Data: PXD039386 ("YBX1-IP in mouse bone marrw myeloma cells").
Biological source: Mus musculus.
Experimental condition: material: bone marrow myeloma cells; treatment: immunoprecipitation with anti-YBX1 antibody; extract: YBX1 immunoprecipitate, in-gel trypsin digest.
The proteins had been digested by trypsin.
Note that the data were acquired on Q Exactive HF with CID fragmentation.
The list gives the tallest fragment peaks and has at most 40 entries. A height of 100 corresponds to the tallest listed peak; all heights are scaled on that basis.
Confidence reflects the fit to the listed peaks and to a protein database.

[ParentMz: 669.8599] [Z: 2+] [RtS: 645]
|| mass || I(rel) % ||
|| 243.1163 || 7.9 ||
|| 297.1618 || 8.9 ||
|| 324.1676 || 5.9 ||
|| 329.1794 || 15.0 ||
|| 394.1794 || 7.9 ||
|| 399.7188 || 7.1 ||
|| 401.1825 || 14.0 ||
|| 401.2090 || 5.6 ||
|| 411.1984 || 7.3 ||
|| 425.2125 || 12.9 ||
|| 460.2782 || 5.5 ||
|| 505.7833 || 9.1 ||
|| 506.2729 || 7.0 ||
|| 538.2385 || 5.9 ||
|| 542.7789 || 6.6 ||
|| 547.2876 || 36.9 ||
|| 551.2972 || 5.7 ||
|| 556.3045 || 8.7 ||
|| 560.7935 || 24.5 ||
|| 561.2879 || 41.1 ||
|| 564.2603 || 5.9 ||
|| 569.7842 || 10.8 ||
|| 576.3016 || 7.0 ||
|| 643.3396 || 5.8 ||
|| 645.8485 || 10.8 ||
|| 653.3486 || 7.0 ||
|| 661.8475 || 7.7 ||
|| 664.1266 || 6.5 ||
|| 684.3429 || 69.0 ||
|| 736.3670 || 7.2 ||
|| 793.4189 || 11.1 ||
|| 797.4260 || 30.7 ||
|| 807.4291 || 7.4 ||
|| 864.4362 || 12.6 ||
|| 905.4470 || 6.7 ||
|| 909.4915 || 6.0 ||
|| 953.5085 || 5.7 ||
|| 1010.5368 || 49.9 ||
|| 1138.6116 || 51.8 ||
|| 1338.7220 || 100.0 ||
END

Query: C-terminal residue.
Lysine, written K.

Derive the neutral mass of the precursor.
Using (m/z − 1.00728) × 2, the mass is 1337.705 Da.

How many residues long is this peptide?
It contains 14 residues.

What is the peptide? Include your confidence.
SIQGGVIHSGGQAK
How sure: 99%

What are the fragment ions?
329.1794 = b3, 425.2125 = b5-H2O, 547.2876 = y6, 560.7935 = y12-H2O²⁺, 561.2879 = b12²⁺, 684.3429 = y7, 797.4260 = y8, 953.5085 = y10, 1010.5368 = y11, 1138.6116 = y12

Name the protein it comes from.
Rho guanine nucleotide exchange factor 5 (Arhgef5, E9Q7D5), residues 851 to 864.

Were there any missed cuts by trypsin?
Missed cleavages: none.

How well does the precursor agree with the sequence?
The computed m/z is 669.8599; the error is therefore +0.1 ppm.